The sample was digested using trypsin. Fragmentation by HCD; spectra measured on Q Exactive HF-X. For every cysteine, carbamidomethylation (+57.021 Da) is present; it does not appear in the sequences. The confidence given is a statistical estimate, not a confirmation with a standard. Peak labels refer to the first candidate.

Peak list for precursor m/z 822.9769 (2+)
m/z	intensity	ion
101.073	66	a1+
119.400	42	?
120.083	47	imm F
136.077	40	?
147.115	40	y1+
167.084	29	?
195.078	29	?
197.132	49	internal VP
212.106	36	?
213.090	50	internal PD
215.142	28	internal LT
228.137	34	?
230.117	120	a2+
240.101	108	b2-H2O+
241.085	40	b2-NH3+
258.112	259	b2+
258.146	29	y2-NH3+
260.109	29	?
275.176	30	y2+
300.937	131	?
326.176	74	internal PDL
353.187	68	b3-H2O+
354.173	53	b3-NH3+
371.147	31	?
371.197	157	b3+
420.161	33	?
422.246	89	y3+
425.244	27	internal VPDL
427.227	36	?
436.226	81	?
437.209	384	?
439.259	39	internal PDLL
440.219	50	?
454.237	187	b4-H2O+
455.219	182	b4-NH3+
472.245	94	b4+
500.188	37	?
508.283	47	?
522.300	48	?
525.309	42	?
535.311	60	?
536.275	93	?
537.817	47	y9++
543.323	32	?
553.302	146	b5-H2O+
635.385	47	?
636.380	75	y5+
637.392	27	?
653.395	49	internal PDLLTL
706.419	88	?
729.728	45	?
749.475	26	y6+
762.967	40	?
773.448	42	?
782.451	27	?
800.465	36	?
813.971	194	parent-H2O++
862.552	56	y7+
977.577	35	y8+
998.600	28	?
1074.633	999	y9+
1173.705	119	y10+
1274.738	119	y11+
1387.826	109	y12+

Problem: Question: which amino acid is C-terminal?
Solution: Lysine, symbol K.

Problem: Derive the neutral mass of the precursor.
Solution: With 1.00728 as the proton mass, (m/z − 1.00728) × 2 = 1643.939 Da.

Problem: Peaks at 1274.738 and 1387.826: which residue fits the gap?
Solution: Peak-to-peak difference 113.088; matches leucine or isoleucine (L/I), residue mass 113.084.

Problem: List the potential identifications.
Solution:
1) QELTVPDLLTLFQK: 0.99